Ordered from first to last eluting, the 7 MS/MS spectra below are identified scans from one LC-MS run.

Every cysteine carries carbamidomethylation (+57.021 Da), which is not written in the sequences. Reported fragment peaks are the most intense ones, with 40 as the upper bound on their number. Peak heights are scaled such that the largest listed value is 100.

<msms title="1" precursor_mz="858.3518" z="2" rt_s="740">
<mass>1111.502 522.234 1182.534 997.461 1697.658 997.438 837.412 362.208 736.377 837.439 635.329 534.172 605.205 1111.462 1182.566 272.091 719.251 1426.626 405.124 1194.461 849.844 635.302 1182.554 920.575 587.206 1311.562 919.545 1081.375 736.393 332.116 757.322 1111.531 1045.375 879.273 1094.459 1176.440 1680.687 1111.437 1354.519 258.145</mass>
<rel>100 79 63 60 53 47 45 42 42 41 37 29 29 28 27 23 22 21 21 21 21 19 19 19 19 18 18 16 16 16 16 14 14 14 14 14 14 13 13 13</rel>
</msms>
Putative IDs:
1. DSSDEANCTTLCSQK (prob. 0.99)
Modified residues: only the fixed ones
Precursor neutral mass: 1714.689 Da
Matched peaks:
1111.50,y9
522.23,y4
1182.53,y10
997.44,y8
837.41,y7
362.21,y3
736.38,y6
635.33,y5
534.17,b5
605.21,b6
272.09,b3-H2O
719.25,b7
405.12,b4
1194.46,b11
849.84,precursor-NH3++
587.21,b6-H2O
1311.56,y11
1081.38,b10
757.32,y13++
879.27,b8
1094.46,y9-NH3
1176.44,b11-H2O
258.15,y2-NH3

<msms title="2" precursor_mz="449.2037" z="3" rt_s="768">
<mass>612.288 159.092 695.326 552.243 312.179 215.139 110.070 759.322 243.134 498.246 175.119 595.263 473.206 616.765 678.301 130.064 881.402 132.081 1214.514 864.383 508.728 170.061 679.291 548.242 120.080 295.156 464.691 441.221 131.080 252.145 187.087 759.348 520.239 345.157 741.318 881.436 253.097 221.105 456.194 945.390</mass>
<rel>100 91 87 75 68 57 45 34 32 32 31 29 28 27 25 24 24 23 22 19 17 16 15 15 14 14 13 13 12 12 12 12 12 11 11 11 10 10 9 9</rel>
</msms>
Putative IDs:
1. IESAWM[Oxidation]NGEHR (prob. 0.99)
Modified residues: oxidation on M6
Precursor neutral mass: 1344.589 Da
Matched peaks:
612.29,y5
159.09,imm W
695.33,y6-CH4SO
552.24,y9++
312.18,y2
215.14,a2
110.07,imm H
759.32,y6
243.13,b2
498.25,y4
175.12,y1
595.26,y5-NH3
473.21,y7++
616.77,y10++
881.40,y7-CH4SO
1214.51,y10-H2O
508.73,y8++
295.16,y2-NH3
464.69,y7-NH3++
441.22,y3
520.24,y9-CH4SO++
345.16,internal-SAW
741.32,y6-H2O
945.39,y7

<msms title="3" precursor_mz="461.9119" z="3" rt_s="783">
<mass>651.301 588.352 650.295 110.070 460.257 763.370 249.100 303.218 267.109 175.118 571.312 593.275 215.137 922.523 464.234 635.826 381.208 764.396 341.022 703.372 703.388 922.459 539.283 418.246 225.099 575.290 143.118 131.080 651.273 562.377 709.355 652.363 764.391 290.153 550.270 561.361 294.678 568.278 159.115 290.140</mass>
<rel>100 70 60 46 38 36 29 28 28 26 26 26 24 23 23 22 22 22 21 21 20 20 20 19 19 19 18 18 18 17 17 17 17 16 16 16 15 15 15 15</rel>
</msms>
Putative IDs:
1. IEHSTLDGLDRK (prob. 0.99)
Modified residues: none
Precursor neutral mass: 1382.714 Da
Matched peaks:
588.35,y5
110.07,imm H
303.22,y2
571.31,y10++
215.14,a2
635.83,y11++
381.21,y10+++
703.37,y6
418.25,y3
550.27,b5-H2O
294.68,y5++
568.28,b5

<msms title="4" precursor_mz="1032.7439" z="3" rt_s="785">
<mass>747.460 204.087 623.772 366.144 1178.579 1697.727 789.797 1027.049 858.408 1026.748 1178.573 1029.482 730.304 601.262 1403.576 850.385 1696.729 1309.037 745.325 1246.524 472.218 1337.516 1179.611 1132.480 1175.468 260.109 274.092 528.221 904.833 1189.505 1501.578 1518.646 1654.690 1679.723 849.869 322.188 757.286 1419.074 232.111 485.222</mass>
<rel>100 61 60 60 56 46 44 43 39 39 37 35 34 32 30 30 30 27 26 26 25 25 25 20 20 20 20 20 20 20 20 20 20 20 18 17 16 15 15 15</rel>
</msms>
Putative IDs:
1. CVYGHQLCNGVDDCGDGSDEKEEHCR (prob. 0.90)
Modified residues: only the fixed ones
Precursor neutral mass: 3095.210 Da
Matched peaks:
623.77,y10++
789.80,y13++
1027.05,precursor-NH3+++
858.41,b7
1026.75,precursor-H2O+++
730.30,y5
601.26,y4
1403.58,b12
1309.04,y22++
745.33,b6
1246.52,y10
472.22,y3
1337.52,y23++
1132.48,b9
1175.47,b21-NH3++
260.11,b2
904.83,y15++
1189.51,b10
1501.58,b13-NH3
1518.65,b13
1419.07,y24++
232.11,a2
485.22,y7-H2O++

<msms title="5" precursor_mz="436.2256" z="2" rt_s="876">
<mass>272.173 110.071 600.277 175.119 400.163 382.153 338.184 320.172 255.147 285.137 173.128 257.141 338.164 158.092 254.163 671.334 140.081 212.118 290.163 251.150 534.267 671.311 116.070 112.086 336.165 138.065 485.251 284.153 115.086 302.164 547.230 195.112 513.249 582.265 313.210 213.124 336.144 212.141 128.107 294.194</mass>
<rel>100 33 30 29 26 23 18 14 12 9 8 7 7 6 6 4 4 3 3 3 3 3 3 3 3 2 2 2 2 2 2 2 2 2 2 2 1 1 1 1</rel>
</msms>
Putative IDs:
1. SLHFDPR (prob. 0.98)
Modified residues: none
Precursor neutral mass: 870.437 Da
Matched peaks:
272.17,y2
110.07,imm H
600.28,b5
175.12,y1
400.16,internal-HFD
338.18,b3
320.17,b3-H2O
255.15,y2-NH3
285.14,internal-HF
173.13,a2
257.14,internal-HF-CO
158.09,y1-NH3
254.16,y2-H2O
671.33,y5
251.15,internal-LH
534.27,y4
112.09,imm R-NH3
336.17,y5++
485.25,b4
513.25,internal-LHFD
582.27,b5-H2O

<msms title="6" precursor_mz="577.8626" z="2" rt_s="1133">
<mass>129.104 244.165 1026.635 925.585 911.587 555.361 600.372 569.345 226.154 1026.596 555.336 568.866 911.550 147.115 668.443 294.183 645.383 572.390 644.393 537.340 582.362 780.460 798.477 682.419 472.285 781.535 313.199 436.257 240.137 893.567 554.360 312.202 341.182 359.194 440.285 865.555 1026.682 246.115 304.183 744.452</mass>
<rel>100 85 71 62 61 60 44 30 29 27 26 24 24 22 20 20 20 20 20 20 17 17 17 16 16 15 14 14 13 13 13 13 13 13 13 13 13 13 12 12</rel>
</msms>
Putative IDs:
1. KTGSLLPTLPK (prob. 0.99)
Modified residues: none
Precursor neutral mass: 1153.711 Da
Matched peaks:
129.10,y1-H2O
244.17,y2
1026.64,y10
925.59,y9
555.36,y5
600.37,b6
569.35,precursor-NH3++
568.87,precursor-H2O++
911.55,b9
147.12,y1
668.44,y6
537.34,y5-H2O
582.36,b6-H2O
780.46,b8-H2O
798.48,b8
781.54,y7
893.57,b9-H2O
359.19,internal-TGSL
440.29,y4-H2O

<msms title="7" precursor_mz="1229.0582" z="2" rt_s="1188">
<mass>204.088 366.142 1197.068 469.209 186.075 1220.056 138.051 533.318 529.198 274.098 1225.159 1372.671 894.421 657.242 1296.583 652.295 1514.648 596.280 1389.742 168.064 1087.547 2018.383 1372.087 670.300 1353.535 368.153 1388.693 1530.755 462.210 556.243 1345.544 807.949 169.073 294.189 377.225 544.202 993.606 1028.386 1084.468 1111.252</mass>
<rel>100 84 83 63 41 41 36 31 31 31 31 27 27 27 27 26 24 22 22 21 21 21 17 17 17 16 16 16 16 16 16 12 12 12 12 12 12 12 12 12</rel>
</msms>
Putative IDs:
1. [Gln->pyro-Glu]-QPIM[Oxidation]SNPCGTNNGGCSHLCLIK (prob. 0.90)
Modified residues: cyclisation to pyroglutamate on the N-terminus and oxidation on M4
Precursor neutral mass: 2456.102 Da
Matched peaks:
469.21,b4
1220.06,precursor-H2O++
533.32,y4
1372.67,y12
894.42,y16++
652.30,b6-H2O
1087.55,y9
670.30,b6
1353.54,b13-NH3
1530.76,y14
556.24,b5
294.19,a3

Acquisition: The origin of the sample is Rattus rattus. Megalin was purified from rat tissue and analysed by mass spectrometry to identify co-purified proteins that may be endogenous ligands. The study consists of a single run of the purified megalin preparation. Conditions of this sample: extract: purified megalin with co-purified proteins. The proteins had been digested by trypsin. The data come from TripleTOF 5600.